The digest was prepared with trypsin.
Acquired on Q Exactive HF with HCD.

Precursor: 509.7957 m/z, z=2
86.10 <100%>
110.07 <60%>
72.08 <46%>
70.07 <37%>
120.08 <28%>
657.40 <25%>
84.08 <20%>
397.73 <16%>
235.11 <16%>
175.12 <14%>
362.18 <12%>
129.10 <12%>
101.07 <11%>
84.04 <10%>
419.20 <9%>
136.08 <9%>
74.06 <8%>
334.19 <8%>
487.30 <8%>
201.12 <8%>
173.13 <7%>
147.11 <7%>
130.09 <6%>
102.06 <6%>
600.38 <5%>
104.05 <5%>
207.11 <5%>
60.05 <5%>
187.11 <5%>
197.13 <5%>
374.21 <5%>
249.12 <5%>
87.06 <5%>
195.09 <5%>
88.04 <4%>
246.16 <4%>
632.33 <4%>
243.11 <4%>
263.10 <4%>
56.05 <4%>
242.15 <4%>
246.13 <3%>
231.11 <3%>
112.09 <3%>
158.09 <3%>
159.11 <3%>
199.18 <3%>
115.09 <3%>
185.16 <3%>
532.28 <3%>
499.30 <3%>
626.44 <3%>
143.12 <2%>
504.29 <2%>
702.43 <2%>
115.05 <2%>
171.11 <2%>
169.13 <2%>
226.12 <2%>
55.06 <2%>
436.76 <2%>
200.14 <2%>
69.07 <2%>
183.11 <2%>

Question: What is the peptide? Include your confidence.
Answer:
1. [Gln->pyro-Glu]-QLHGLLQAR [confident]

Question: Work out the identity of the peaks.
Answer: [(86.10, "immonium L/I"), (110.07, "immonium H"), (657.40, "y6"), (397.73, "y7++"), (175.12, "y1"), (362.18, "b3"), (101.07, "immonium Q"), (84.04, "a1"), (419.20, "b4"), (334.19, "a3"), (487.30, "y4"), (600.38, "y5"), (207.11, "b2-H2O"), (197.13, "a2"), (374.21, "y3"), (195.09, "internal HG"), (246.16, "y2"), (242.15, "internal LQ"), (112.09, "immonium R-NH3"), (158.09, "y1-NH3"), (532.28, "b5"), (143.12, "internal GL-CO"), (504.29, "a5"), (171.11, "internal GL")]

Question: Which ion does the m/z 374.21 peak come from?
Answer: Peak m/z 374.21 -> y3: the last 3 residues (QAR), charge 1+.

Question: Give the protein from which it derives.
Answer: Multiple inositol polyphosphate phosphatase 1 (MINPP1, Q9UNW1), residues 104 to 112.

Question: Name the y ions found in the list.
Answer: y1, y2, y3, y4, y5, y6 and y7.